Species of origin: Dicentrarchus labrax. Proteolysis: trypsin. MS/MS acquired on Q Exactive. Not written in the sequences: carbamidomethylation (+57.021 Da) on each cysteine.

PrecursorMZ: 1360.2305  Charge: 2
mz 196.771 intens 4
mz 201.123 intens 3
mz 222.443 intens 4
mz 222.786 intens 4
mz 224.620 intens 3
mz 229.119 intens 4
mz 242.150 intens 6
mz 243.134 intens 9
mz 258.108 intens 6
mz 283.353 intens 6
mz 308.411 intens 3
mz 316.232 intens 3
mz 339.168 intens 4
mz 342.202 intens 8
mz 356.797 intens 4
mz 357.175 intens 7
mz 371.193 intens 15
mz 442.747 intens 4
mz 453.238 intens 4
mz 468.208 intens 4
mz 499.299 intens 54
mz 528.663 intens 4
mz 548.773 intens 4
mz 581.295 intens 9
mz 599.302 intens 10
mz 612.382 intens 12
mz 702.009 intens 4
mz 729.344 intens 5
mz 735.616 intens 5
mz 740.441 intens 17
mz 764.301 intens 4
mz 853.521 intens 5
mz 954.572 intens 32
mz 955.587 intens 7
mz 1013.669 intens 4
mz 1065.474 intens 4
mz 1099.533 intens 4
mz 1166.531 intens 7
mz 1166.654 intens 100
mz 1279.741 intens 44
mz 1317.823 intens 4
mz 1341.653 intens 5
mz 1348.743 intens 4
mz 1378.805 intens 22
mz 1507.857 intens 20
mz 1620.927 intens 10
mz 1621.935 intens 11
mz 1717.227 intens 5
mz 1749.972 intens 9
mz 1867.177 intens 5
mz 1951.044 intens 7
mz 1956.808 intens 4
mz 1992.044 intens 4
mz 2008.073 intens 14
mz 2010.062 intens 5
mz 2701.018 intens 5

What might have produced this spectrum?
{"LEQLDLGSNELEVLPDTLGALPNLR": 0.99}

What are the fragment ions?
1166.654 y11; 499.299 y4; 1279.741 y12; 954.572 y9; 1378.805 y13; 1507.857 y14; 740.441 y7; 371.193 b3; 2008.073 y19; 612.382 y5; 1621.935 y15 isotope; 599.302 b5; 1620.927 y15; 581.295 b5-H2O; 1749.972 y16; 243.134 b2; 342.202 LDL internal; 1951.044 y18; 357.175 QLD internal; 242.150 QL internal; 258.108 EQ internal; 1341.653 b12; 853.521 y8; 1099.533 b10; 229.119 LD internal; 201.123 LD-CO internal

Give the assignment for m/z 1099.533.
m/z 1099.533, ion b10, the first 10 residues (LEQLDLGSNE), charge 1+.

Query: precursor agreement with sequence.
Theory gives m/z 1360.2293; the error is then +0.9 ppm.

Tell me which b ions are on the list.
b2, b3, b5, b10 and b12.

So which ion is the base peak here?
The peak at m/z 1166.654 is assigned to y11, which represents the last 11 residues (PDTLGALPNLR), charge 1+.